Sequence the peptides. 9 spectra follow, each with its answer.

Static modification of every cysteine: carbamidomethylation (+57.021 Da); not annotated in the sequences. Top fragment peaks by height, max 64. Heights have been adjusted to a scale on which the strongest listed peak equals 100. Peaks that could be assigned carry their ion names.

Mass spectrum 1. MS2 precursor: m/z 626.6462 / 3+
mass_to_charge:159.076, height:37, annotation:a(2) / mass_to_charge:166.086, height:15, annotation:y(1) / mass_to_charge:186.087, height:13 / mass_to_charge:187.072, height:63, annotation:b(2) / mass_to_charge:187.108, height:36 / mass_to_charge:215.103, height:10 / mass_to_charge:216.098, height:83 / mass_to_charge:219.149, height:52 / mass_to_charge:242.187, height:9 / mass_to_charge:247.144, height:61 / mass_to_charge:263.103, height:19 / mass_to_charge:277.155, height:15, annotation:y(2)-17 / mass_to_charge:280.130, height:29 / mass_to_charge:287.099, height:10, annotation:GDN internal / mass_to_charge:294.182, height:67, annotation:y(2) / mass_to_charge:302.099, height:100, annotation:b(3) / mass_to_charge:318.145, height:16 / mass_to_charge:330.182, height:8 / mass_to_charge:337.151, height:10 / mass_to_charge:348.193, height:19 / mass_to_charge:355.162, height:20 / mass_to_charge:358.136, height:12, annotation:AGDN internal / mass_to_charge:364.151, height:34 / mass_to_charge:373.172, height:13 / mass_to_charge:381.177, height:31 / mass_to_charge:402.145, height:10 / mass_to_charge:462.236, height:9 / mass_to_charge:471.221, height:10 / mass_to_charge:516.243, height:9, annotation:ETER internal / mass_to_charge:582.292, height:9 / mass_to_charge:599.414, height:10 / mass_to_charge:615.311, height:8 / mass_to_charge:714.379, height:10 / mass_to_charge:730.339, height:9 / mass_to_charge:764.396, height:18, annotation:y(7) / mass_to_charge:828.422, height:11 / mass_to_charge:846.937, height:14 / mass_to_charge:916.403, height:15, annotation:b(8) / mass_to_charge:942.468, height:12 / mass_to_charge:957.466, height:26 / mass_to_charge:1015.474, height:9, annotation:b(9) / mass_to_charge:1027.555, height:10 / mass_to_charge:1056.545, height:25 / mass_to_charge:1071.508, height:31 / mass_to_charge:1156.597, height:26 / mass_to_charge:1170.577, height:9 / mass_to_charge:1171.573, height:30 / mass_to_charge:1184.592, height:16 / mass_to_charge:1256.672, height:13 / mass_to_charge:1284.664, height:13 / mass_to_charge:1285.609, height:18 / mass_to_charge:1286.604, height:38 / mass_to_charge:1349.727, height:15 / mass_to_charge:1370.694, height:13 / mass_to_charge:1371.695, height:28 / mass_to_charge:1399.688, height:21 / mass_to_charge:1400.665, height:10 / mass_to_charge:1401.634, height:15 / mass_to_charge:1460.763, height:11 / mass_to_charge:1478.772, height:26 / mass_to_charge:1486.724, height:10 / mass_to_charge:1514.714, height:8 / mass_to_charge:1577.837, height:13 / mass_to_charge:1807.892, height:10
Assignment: ADDVETERVVAGDNIKF
Probability: 0.90
Modifications: none
Intensity explained: 27%

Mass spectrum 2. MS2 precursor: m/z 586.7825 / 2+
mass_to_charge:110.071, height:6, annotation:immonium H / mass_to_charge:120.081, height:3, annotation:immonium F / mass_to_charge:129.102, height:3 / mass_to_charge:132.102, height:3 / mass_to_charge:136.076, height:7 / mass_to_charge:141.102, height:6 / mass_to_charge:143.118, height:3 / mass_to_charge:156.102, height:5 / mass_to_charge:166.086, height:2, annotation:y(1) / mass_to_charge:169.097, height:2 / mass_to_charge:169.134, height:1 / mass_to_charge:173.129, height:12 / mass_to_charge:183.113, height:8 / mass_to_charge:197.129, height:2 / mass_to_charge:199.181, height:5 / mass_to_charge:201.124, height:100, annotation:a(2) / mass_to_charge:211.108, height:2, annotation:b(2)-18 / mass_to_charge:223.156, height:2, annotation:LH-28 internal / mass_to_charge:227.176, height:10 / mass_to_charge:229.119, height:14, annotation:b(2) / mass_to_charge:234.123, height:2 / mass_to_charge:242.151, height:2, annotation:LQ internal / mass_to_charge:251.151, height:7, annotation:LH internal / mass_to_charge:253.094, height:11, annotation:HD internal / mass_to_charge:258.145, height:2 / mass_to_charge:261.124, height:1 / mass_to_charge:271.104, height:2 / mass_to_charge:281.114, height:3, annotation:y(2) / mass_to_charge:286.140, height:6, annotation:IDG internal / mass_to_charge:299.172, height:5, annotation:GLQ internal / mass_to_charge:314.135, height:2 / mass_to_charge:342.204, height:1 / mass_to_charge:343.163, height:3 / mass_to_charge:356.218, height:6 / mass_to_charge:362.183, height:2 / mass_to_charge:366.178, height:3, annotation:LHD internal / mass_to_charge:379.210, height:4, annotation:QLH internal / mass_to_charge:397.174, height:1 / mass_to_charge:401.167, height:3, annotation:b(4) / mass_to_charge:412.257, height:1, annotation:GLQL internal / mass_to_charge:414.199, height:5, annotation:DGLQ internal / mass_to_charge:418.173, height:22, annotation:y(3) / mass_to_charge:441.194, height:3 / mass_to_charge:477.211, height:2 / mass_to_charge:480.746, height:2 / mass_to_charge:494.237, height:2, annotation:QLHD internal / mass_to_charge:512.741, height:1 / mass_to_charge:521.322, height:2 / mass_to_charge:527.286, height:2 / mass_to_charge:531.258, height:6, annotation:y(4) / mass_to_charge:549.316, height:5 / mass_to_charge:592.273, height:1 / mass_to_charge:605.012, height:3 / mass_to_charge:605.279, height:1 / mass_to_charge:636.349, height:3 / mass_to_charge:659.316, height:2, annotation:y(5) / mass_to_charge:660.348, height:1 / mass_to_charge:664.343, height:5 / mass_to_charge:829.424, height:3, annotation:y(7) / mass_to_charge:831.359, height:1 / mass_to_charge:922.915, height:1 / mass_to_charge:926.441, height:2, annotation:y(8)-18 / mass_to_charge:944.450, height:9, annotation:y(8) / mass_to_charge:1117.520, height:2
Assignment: DIDGLQLHDF
Probability: 0.99
Modifications: none
Intensity explained: 64%

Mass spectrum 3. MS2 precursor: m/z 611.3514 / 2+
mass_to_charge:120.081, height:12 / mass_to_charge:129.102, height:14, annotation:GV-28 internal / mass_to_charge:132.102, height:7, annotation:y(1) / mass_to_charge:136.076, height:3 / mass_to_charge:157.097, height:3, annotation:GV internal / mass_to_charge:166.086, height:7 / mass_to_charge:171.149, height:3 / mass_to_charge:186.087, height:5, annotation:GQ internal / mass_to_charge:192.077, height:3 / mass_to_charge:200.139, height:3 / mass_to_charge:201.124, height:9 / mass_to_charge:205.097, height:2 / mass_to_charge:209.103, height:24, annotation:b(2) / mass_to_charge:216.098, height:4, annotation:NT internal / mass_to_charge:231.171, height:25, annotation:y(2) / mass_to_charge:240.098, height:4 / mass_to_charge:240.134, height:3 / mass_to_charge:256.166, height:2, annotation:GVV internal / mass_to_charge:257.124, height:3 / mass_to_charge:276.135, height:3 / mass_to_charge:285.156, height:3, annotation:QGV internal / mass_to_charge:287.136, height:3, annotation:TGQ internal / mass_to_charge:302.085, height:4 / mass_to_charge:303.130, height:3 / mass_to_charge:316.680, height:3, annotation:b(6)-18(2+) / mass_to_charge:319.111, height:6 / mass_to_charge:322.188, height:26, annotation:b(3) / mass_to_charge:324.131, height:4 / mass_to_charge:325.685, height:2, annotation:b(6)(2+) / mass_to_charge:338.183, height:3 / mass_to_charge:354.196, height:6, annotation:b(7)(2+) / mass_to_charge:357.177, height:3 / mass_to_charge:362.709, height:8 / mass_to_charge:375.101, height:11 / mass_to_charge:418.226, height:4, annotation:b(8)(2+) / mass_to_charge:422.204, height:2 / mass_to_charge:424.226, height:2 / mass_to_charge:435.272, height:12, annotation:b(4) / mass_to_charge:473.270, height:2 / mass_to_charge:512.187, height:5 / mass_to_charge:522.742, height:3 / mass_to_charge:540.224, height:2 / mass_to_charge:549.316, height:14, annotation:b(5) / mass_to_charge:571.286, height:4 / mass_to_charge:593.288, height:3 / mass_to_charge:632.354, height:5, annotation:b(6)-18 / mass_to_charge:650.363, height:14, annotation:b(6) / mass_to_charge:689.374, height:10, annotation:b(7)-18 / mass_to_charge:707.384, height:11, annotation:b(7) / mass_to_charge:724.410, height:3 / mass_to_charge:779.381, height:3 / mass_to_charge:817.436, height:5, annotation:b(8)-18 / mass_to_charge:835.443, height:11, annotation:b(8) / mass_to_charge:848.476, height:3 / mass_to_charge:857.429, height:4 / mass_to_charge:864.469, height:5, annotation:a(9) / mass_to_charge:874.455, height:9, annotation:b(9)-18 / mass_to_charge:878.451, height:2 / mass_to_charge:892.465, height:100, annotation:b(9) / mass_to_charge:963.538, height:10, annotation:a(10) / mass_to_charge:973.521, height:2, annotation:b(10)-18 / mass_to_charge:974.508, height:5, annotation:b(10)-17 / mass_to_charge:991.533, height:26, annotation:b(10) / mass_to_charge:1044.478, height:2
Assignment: AHILNTGQGVVL
Probability: 0.99
Modifications: none
Intensity explained: 73%

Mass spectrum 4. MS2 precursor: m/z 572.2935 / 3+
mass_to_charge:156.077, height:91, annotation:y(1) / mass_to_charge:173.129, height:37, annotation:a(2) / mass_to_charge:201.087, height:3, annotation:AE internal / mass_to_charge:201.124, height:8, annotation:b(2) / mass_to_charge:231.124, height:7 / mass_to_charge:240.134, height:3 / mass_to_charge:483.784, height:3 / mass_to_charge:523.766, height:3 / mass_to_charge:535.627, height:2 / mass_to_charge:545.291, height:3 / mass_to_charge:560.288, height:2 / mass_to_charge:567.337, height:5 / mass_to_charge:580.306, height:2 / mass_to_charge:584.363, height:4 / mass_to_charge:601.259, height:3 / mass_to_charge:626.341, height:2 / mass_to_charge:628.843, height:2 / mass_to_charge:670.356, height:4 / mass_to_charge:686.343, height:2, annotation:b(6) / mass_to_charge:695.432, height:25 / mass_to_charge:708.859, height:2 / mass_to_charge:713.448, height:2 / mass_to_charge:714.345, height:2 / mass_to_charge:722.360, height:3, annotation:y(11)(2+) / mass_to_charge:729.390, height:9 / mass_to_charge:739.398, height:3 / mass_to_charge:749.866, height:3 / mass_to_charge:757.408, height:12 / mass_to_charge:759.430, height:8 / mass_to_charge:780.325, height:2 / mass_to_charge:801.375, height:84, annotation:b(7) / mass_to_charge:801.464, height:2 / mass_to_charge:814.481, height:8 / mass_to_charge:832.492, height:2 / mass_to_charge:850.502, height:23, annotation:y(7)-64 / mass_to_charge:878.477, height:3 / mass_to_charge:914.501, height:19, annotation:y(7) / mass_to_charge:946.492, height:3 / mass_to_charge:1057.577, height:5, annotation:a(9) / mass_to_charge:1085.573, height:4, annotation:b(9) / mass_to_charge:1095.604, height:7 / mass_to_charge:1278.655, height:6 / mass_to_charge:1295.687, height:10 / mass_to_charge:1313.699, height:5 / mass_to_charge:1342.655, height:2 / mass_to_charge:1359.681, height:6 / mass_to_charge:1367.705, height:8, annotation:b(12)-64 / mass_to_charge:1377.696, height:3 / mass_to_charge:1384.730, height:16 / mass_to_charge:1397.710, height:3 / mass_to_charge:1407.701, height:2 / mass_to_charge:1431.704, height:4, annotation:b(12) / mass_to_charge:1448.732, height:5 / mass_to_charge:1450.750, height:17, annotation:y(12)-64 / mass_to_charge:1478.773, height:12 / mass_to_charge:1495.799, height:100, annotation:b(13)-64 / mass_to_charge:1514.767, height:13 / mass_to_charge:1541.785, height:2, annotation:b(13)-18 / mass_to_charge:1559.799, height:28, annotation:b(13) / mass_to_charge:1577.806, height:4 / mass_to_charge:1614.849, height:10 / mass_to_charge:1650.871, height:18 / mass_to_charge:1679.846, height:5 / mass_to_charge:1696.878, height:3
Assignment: SIAEERDKRM[Oxidation]AQKH
Probability: 0.98
Modifications: oxidation on M10
Intensity explained: 63%

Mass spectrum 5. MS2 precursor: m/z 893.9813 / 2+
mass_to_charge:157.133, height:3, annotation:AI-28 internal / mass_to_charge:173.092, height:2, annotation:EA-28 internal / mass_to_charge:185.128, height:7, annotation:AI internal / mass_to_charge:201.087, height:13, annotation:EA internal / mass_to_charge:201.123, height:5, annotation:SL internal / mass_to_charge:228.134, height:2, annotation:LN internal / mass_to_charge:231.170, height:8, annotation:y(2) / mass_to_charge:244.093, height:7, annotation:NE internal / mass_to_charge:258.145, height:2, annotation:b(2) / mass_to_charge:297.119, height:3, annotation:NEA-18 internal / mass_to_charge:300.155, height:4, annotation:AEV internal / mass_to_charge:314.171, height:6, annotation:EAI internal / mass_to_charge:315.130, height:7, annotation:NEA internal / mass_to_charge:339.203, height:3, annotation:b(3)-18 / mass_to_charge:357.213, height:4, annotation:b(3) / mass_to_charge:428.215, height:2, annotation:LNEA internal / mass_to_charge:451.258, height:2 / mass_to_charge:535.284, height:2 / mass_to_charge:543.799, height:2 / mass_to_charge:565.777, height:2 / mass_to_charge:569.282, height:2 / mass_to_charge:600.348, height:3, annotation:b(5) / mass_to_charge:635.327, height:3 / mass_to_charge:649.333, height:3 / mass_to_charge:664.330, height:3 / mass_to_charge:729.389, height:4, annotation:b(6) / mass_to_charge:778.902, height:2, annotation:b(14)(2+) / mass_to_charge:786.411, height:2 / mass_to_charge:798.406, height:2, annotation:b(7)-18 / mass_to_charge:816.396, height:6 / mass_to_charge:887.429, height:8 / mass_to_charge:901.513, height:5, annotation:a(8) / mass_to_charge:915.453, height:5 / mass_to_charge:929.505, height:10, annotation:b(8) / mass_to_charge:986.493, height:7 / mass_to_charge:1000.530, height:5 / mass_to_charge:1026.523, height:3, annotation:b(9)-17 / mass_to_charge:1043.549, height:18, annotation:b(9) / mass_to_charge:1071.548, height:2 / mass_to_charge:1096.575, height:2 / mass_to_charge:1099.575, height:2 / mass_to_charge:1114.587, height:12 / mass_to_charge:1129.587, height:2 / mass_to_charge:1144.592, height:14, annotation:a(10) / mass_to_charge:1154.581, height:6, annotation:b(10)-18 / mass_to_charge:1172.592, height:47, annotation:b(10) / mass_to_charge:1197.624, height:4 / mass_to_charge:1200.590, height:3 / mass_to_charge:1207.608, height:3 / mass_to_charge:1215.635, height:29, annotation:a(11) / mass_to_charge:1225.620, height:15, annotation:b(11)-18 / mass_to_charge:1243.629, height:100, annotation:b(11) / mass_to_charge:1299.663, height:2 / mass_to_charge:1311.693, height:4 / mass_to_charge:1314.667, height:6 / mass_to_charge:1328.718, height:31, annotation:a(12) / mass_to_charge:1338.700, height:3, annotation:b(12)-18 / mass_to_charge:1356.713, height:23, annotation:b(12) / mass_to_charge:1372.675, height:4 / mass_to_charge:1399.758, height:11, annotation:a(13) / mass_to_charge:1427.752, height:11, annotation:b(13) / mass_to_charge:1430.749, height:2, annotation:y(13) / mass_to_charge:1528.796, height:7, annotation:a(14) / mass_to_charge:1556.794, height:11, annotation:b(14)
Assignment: [Acetyl]-SKVSRESLNEAIAEVL
Probability: 0.98
Modifications: acetylation on the N-terminus
Intensity explained: 82%

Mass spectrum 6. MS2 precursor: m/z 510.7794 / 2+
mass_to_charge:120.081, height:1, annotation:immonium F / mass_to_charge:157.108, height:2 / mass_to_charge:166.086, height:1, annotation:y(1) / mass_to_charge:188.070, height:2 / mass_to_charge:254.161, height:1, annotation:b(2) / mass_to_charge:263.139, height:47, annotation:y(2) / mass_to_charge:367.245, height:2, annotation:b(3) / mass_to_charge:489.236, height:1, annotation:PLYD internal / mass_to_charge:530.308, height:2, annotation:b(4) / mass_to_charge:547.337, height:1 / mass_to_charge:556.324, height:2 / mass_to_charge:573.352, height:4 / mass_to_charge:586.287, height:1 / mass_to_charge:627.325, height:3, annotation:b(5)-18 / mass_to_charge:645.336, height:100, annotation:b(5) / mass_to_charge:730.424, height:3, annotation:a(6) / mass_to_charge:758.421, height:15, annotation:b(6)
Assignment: RPLYDIPF
Probability: 0.99
Modifications: none
Intensity explained: 94%

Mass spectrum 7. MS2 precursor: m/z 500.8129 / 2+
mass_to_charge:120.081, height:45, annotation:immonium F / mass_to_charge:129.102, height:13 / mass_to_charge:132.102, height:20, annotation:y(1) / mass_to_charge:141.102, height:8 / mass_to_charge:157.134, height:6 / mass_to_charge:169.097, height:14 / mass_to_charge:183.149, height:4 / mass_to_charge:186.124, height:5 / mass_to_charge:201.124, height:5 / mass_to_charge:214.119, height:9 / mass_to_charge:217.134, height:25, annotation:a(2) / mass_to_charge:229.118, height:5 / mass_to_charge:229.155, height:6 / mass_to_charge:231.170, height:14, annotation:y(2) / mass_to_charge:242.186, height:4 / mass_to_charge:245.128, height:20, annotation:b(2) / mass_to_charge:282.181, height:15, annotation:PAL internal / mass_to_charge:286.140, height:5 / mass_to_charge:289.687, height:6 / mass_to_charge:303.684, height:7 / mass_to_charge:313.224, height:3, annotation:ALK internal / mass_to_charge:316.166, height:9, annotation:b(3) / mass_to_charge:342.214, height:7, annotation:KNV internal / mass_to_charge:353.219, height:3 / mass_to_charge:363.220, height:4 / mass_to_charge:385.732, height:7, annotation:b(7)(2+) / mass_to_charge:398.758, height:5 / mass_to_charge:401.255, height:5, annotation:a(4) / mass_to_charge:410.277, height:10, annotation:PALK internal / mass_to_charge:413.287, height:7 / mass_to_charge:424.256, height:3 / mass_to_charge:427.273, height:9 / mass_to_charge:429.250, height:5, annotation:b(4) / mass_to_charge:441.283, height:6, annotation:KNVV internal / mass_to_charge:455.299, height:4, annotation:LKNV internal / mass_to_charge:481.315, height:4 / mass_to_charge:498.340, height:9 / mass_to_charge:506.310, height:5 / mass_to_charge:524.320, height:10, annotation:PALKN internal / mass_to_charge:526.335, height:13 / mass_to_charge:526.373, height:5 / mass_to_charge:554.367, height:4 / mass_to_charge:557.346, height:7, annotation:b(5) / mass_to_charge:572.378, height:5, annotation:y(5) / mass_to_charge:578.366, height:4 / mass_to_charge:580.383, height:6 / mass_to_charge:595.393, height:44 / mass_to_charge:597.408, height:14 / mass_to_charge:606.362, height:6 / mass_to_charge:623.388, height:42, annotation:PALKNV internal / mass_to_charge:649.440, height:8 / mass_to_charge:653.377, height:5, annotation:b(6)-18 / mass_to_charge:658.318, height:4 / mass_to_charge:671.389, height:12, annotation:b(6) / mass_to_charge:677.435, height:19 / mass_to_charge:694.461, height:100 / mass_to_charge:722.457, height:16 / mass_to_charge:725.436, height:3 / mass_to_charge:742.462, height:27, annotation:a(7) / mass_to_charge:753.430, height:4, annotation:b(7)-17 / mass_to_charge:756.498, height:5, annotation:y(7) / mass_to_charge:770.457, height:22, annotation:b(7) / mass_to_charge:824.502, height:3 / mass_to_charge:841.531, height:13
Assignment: FPALKNVVL
Probability: 0.99
Modifications: none
Intensity explained: 45%

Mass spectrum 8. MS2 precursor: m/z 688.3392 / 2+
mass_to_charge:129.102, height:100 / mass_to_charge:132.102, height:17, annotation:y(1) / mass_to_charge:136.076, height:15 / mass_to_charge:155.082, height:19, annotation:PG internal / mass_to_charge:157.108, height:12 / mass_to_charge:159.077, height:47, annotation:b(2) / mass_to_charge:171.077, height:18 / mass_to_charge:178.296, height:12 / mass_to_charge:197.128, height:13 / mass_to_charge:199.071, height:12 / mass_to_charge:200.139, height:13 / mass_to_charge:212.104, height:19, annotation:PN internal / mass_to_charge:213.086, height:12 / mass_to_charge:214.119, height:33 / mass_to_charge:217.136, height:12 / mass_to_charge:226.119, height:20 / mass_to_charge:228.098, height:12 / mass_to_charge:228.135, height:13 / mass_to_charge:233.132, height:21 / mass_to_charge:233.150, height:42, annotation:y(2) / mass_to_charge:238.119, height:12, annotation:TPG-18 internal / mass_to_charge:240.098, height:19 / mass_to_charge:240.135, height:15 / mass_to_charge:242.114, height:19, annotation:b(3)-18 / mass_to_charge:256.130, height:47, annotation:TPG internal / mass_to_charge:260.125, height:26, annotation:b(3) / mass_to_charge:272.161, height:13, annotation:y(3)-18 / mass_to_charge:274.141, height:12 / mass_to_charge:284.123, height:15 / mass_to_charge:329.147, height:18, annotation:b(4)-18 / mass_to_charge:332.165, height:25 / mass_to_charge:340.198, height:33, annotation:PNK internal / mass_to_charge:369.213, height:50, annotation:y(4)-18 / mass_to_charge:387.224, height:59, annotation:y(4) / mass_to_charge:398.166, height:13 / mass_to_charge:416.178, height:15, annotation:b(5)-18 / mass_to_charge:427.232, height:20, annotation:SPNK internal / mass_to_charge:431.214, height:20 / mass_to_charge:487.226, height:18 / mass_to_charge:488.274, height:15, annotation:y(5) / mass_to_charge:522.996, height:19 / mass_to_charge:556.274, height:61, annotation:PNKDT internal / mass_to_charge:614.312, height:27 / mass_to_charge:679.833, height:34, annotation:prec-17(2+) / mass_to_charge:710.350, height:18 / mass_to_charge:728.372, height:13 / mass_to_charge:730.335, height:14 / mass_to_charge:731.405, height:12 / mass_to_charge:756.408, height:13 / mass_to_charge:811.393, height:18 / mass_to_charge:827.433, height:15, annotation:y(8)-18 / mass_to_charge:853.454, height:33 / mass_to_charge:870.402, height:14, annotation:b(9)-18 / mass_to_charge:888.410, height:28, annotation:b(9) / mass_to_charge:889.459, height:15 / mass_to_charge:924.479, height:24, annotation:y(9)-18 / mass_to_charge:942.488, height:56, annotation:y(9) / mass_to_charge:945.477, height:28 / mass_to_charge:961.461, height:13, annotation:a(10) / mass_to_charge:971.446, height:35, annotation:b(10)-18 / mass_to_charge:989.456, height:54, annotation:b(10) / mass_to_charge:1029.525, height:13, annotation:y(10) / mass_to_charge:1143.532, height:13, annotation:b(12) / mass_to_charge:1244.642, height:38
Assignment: TGTSSPNKDTPGTL
Probability: 0.99
Modifications: none
Intensity explained: 54%

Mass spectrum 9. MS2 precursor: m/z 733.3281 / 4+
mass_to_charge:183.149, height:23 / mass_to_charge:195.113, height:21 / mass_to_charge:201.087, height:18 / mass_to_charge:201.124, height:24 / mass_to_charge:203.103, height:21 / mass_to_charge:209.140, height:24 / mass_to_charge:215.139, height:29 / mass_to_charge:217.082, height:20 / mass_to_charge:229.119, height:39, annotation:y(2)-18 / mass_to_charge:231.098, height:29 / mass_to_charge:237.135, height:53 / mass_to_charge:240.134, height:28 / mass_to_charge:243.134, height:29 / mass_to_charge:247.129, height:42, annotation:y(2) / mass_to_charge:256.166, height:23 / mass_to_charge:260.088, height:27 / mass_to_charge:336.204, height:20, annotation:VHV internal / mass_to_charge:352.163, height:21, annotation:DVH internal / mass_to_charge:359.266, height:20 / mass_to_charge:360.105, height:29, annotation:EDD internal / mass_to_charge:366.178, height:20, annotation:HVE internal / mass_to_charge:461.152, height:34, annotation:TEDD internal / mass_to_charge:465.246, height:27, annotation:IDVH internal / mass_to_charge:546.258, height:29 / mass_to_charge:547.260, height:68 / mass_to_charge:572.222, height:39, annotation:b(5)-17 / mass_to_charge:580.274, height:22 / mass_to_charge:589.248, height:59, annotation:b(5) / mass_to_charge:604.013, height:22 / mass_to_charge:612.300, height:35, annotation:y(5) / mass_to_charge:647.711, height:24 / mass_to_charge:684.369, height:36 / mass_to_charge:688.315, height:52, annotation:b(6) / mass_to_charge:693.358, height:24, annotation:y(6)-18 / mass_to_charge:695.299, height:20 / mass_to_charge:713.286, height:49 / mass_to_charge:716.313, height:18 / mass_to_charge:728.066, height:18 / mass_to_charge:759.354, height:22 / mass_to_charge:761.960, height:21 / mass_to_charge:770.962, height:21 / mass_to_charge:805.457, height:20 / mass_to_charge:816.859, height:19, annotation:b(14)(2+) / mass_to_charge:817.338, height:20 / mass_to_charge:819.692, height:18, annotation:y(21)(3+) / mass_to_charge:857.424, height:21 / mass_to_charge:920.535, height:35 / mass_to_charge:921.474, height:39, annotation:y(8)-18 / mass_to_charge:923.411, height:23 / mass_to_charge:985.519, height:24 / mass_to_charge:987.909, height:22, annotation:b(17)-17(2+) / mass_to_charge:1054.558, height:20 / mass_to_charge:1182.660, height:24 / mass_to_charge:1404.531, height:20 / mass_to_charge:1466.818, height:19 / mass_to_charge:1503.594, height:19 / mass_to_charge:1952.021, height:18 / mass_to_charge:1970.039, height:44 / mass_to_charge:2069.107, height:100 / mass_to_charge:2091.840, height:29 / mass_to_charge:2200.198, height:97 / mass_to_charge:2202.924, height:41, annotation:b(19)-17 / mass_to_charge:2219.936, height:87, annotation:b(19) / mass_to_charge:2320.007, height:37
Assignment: KTEDDVKAEDDEEKEDDIDVHVELD
Probability: 0.90
Modifications: none
Intensity explained: 33%

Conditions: Species: Caenorhabditis elegans. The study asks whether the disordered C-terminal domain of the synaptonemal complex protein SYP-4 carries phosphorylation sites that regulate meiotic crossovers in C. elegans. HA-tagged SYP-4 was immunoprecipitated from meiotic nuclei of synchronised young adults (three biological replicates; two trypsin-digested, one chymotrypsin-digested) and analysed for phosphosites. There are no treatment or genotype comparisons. The digest was prepared with chymotrypsin.